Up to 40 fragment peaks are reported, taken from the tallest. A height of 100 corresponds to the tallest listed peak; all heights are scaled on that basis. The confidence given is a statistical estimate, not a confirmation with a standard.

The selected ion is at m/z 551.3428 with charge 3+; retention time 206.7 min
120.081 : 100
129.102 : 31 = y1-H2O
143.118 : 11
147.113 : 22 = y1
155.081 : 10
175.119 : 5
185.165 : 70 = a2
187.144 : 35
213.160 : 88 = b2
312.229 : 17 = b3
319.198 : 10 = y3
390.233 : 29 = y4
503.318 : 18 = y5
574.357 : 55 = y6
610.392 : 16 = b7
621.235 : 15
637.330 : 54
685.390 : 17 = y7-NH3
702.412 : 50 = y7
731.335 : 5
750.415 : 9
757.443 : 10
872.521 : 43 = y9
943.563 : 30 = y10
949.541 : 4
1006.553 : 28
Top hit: VLVLGAGVAGLQAIATAK
Estimated probability: 99%
Modified residues: none
Chemical formula: C75H134N20O21
Theoretical neutral mass: 1651.0032 Da
Matched intensity: 63%
Backbone bonds with an ion: 11 of 17
Protein match: NAD(P) transhydrogenase subunit alpha part 1 (pntAA, A0A140FVX4)
Position in protein: 167-184
Precursor neutral mass: 1651.007 Da
Order not fixed by the main ion series: V1-L2, L4-G7, G10-L11, T16-A17

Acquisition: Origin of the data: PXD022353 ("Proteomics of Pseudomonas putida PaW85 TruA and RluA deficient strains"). Source organism: Pseudomonas putida KT2440. Proteins were proteolysed with trypsin. MS used: LTQ Orbitrap XL.